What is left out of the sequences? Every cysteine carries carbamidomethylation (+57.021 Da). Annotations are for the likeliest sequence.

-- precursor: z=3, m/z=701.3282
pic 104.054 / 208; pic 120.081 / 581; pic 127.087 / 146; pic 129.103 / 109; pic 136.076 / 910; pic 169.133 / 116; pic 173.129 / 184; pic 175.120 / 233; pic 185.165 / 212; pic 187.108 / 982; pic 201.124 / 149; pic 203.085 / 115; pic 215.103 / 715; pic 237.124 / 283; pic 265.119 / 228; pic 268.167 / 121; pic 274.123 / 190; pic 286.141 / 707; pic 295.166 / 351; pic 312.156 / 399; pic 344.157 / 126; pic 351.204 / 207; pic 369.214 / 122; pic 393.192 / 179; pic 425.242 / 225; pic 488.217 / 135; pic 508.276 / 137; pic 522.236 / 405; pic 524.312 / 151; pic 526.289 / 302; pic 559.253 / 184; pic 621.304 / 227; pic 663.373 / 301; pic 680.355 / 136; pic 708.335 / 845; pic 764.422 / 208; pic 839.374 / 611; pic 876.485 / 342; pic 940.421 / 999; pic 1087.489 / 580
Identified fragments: 175.120 y1 +R | 393.192 y3 +SM | 522.236 y4 +E | 621.304 y5 +V | 708.335 y6 +S | 839.374 y7 +M | 940.421 y8 +T | 1087.489 y9 +F | 215.103 b2 +DV | 286.141 b3 +A | 488.217 b5 +MA | 559.253 b6 +A | 187.108 a2 | 203.085 int AM | 274.123 int AMA | 344.157 int TNQ | 104.054 imm(M) | 120.081 imm(F)
Likeliest peptide: DVAMAALTNQFTMSVESMR, probability 99%
Chemical formula: C87H144N24O30S3
Theoretical neutral mass: 2100.9642 Da
Precursor error: -0.7 ppm
Share of listed intensity explained: 60%
Cleavages seen: 12 of 18

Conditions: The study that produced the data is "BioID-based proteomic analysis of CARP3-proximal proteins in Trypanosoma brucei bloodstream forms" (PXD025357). Derived from Trypanosoma brucei. Experimental condition: material: cells; time: bloodstream form. Enzyme: trypsin. Instrument used: Q Exactive. Multiply charged fragments may be listed at their singly charged m/z, since the data were charge-deconvoluted.